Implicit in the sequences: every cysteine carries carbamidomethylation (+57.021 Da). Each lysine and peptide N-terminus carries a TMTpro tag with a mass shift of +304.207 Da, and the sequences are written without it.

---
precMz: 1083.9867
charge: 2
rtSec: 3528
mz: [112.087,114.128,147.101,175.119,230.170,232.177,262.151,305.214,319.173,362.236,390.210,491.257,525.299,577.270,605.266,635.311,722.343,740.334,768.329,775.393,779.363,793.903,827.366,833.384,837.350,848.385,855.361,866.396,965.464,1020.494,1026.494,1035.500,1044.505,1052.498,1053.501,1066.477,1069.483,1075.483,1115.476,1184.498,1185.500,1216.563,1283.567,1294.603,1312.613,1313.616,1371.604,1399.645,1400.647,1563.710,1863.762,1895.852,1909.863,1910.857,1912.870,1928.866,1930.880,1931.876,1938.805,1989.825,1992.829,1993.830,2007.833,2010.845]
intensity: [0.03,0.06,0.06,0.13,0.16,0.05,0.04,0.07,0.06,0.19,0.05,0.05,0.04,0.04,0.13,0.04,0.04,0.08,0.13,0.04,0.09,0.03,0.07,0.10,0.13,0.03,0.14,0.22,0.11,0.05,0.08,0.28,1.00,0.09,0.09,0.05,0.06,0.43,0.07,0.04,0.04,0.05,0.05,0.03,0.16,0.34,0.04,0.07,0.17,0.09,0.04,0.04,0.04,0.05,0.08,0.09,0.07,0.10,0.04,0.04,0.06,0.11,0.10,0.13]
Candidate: GY(+79.97)YSPYSVSGSGSTAGSR
Est. probability: 0.60
Also possible: GYY(+79.97)SPYSVSGSGSTAGSR (0.40)
Protein's organism: Homo sapiens
Neutral mass: 2165.959 Da
Fragment annotation under the best match:
- 112.087: immonium R-NH3
- 175.119: y1
- 262.151: y2
- 305.214: whole tag
- 319.173: y3
- 362.236: b1
- 390.210: y4
- 491.257: y5
- 577.270: a2
- 605.266: b2
- 635.311: y7
- 722.343: y8
- 740.334: a3
- 768.329: b3
- 779.363: y9
- 827.366: a4
- 837.350: b4-H2O
- 848.385: y10-H2O
- 855.361: b4
- 866.396: y10
- 965.464: y11
- 1052.498: y12
- 1053.501: y12 iso1
- 1075.483: parent-NH3 2+
- 1115.476: b6
- 1184.498: b7-H2O
- 1185.500: b7-H2O iso1
- 1283.567: b8-H2O
- 1294.603: y14-H2O
- 1312.613: y14
- 1399.645: y15

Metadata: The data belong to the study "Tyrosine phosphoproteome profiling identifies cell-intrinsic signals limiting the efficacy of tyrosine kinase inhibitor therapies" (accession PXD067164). The biological material was derived from Homo sapiens. Tyrosine phosphoproteome profiling of tyrosine kinase-driven non-small cell lung cancer cell lines that are tolerant or sensitive to genotype-matched kinase inhibitors (MET, ALK, EGFR), comparing basal and inhibitor-treated phosphotyrosine signaling. Each run is one TMTpro multiplex combining several cell lines and treatment conditions for one driver kinase. Recorded for this sample: material: cultured cancer cells; medium: RPMI-1640 with 10% FBS; extract: phosphotyrosine peptide immunoprecipitation then Fe-NTA enrichment. Proteins were proteolysed with trypsin. Instrument: Orbitrap Exploris 480, HCD.